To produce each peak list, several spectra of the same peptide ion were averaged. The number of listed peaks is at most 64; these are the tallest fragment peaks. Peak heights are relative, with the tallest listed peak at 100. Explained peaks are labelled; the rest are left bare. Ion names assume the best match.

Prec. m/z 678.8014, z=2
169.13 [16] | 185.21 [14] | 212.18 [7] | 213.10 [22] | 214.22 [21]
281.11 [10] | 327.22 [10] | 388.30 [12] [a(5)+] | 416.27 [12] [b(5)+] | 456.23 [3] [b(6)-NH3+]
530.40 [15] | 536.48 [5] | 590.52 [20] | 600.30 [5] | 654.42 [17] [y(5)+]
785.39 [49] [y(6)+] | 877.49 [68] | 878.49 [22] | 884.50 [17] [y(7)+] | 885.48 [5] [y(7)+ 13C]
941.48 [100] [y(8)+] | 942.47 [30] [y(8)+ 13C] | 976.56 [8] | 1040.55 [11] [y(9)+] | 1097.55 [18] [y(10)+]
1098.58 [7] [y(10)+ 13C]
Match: SATGVGVMMNDM[+15.9949]K
Confidence: 60%
Alternative assignments: SATGVGVMM[+15.9949]NDMK [35%]
The peaks do not settle the modification site.
From protein: Alcohol dehydrogenase class-3 (FDH, P93629) | Taxon: Zea mays

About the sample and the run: The sample originates from Zea mays. The peptide ions were fragmented by HCD. MS2 resolution: low (0.5 m/z tolerance).